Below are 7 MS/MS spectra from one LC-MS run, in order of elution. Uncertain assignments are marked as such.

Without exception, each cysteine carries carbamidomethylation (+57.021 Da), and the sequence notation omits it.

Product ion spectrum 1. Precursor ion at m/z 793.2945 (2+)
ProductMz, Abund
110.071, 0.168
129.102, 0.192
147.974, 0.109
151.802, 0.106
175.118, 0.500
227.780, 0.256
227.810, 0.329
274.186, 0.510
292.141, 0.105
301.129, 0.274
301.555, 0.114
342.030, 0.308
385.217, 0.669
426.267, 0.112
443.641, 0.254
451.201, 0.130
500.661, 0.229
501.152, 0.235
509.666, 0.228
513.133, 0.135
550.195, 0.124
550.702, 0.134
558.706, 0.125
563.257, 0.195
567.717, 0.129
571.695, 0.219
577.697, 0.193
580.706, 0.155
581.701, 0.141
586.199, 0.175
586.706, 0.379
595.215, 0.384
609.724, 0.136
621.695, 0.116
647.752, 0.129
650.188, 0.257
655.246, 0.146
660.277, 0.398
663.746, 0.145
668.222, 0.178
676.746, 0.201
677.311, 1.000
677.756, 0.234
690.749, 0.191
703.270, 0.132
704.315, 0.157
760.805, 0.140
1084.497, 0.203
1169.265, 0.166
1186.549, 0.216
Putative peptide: none found

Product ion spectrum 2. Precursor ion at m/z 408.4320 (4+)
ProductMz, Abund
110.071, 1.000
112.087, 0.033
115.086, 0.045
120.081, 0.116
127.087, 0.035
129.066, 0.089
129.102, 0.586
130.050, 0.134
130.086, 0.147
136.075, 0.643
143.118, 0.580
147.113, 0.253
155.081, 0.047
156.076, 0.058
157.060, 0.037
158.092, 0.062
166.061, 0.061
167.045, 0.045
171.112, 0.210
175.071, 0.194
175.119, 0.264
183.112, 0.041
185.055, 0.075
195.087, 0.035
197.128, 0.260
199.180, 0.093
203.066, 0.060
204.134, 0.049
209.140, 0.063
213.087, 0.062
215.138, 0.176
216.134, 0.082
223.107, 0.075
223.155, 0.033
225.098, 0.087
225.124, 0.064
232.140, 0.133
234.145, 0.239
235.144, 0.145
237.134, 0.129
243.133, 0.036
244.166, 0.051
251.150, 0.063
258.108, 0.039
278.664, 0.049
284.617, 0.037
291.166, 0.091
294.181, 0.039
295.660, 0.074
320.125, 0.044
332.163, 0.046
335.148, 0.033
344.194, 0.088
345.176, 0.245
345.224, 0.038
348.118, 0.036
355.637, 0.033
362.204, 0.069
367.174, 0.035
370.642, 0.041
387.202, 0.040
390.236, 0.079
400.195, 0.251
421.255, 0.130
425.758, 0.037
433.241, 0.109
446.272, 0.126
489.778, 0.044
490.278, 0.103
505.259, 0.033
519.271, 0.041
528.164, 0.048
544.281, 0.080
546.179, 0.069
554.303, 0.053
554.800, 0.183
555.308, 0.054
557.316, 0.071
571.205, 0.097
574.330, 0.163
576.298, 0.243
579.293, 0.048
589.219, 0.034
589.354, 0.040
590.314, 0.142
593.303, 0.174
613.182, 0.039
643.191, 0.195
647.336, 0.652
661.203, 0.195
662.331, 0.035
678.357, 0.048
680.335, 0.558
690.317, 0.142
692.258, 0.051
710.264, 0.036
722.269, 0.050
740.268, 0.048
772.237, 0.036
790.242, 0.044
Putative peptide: not identified

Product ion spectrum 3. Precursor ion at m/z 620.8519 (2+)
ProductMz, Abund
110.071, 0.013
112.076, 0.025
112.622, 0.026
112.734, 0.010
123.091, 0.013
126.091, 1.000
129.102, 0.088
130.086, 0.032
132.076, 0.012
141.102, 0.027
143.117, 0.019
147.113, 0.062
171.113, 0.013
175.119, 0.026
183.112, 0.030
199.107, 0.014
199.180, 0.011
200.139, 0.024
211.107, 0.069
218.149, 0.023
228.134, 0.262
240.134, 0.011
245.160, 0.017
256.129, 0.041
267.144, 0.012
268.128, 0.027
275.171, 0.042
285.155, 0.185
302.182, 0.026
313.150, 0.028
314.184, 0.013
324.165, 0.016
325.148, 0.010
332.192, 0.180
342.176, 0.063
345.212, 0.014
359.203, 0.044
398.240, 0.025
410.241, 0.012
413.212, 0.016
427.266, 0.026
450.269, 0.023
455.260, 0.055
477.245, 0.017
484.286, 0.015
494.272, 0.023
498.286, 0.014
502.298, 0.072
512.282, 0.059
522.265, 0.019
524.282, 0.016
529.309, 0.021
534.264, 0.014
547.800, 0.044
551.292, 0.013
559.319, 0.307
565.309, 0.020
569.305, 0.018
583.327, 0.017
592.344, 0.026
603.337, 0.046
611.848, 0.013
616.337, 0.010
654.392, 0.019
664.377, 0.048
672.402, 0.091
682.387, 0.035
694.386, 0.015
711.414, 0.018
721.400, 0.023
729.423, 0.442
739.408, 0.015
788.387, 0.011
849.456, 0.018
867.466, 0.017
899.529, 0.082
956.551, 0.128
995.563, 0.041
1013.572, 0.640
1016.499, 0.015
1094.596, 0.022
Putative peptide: no peptide assigned

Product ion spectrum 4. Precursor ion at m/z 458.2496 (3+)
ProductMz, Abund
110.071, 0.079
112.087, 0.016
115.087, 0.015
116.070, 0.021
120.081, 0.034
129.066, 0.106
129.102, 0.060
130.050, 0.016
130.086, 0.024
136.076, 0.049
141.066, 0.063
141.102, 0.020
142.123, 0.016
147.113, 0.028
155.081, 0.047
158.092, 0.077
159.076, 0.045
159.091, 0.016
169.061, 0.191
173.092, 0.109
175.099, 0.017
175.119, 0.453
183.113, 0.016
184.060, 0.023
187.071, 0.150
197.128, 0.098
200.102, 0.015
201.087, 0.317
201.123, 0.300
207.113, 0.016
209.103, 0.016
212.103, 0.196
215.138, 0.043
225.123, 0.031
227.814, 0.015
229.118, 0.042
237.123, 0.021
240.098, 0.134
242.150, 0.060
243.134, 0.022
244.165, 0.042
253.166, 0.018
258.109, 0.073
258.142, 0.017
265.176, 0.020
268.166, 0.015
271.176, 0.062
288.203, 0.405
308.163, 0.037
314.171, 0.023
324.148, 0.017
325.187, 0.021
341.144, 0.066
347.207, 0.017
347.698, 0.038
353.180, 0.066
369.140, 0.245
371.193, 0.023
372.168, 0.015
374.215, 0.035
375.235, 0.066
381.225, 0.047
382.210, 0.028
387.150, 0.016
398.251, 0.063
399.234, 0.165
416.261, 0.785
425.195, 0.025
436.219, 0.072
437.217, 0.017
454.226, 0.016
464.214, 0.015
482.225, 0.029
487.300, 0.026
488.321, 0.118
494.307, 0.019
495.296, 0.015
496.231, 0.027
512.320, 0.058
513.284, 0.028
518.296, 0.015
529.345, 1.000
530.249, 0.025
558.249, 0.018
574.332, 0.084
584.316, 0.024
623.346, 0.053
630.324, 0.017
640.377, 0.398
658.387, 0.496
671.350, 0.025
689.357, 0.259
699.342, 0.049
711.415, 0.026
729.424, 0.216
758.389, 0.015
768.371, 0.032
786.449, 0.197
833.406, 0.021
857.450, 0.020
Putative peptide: no reliable match

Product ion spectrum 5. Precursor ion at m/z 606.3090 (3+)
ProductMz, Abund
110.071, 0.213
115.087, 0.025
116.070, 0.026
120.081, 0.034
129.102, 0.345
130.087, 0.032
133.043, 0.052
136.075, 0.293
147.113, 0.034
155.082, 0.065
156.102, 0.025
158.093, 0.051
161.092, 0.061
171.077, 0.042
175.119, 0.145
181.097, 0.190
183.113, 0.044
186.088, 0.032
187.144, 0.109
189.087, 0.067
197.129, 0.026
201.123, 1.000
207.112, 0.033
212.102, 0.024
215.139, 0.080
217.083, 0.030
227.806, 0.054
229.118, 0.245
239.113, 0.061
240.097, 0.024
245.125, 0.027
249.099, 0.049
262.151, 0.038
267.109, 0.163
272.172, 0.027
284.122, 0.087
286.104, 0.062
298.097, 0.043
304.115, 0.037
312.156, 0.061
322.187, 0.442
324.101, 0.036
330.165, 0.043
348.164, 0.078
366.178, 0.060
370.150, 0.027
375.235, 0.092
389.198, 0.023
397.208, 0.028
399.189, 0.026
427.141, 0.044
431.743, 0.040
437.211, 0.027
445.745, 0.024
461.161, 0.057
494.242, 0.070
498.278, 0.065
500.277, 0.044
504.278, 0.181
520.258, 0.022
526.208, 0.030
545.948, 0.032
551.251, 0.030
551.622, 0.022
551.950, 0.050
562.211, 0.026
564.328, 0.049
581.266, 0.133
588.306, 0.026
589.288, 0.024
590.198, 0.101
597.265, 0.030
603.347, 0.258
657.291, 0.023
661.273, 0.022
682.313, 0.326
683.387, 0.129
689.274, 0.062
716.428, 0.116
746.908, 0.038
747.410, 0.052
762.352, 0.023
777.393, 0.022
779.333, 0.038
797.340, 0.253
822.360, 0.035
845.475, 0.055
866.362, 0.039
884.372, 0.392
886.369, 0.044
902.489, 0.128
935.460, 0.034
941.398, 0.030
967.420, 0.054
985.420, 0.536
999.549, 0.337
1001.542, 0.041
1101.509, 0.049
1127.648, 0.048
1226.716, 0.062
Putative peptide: not identified
Part of the spectrum fits: DITSDTSGDFR/2 at m/z 607.27, with y1 at 175.119 | b2 at 229.118 | y2 at 322.187 | b3 at 330.165 | y3 at 437.211 | y5 at 581.266 | y6 at 682.313 | y7 at 797.340 | y8 at 884.372 | y9 at 985.420

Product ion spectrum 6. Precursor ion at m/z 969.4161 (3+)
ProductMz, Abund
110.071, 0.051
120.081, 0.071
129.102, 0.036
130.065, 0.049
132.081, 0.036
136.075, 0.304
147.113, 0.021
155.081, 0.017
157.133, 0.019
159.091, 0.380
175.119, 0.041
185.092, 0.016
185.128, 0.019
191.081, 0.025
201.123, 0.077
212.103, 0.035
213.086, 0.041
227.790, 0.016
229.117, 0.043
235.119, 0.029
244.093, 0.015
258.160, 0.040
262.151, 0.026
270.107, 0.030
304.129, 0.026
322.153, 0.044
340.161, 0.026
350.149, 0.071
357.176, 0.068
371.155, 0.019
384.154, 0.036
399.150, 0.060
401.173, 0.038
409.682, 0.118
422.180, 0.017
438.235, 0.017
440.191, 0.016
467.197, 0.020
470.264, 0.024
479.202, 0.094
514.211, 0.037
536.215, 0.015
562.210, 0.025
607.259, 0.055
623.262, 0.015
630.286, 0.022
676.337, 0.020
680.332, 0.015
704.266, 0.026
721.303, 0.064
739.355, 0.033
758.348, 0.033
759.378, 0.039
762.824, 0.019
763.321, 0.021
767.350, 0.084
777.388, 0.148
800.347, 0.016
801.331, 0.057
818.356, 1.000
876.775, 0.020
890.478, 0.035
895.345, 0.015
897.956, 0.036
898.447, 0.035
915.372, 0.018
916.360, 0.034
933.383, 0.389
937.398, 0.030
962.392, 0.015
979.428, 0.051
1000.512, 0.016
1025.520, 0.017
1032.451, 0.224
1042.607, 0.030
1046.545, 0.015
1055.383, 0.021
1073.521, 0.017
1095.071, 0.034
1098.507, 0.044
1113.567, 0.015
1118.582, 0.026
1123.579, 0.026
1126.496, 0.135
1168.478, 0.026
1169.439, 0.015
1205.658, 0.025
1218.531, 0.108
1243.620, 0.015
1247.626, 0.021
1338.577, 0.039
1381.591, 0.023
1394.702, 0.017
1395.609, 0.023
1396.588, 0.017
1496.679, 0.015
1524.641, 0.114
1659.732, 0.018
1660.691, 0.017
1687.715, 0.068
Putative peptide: no peptide assigned

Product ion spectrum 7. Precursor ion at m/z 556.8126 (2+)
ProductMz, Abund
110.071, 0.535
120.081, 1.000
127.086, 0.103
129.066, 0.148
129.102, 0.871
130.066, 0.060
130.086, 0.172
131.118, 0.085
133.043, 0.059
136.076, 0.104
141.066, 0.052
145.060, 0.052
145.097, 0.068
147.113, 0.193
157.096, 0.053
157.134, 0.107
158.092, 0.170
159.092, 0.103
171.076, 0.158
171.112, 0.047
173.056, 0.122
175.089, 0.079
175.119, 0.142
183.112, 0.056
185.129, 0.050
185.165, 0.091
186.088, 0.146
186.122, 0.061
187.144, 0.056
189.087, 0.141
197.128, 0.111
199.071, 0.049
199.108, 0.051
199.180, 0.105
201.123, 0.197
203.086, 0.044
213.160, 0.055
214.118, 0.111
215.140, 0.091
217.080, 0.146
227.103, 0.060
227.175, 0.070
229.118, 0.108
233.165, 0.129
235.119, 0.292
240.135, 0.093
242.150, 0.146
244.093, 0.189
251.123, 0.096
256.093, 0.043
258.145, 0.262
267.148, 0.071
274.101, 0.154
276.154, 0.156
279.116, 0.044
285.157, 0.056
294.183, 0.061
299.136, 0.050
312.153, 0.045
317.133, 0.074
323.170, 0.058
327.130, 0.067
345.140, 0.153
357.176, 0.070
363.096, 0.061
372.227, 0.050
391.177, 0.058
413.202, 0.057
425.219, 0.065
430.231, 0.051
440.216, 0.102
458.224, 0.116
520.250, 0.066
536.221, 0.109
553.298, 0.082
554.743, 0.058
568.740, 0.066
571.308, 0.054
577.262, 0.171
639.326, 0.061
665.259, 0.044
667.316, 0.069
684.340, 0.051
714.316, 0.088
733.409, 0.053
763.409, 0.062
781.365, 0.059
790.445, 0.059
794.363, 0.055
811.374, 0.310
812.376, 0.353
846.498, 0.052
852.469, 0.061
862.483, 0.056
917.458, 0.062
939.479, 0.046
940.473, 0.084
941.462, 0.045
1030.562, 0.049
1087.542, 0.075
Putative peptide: IFNSILMFK (low, 55%)
Peak assignments: immonium F at 120.081 | y1-H2O at 129.102 | y1-NH3 at 130.086 | y1 at 147.113 | a2 at 233.165 | y2 at 294.183 | y3 at 425.219 | y7 at 852.469
Probably co-isolated: TDGALLVNAMFFKPHWDEK/4 at m/z 555.53, with b2 at 217.080 | b3 at 274.101 | y2 at 276.154 | b4 at 345.140 | b5 at 458.224 | b6 at 571.308 | y4 at 577.262 | y5 at 714.316 | y6 at 811.374

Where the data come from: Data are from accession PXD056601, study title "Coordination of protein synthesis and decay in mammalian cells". Taxonomy: Mus musculus. FASP digestion (TCEP reduction, iodoacetamide alkylation, trypsin/LysC), C18 StageTip desalting; nanoLC on 50 cm C18 column, 150 min gradient, Orbitrap Exploris 480, data-dependent HCD acquisition, label-free quantification. enzyme=trypsin. The instrument was Orbitrap Exploris 480, and the fragmentation method was HCD.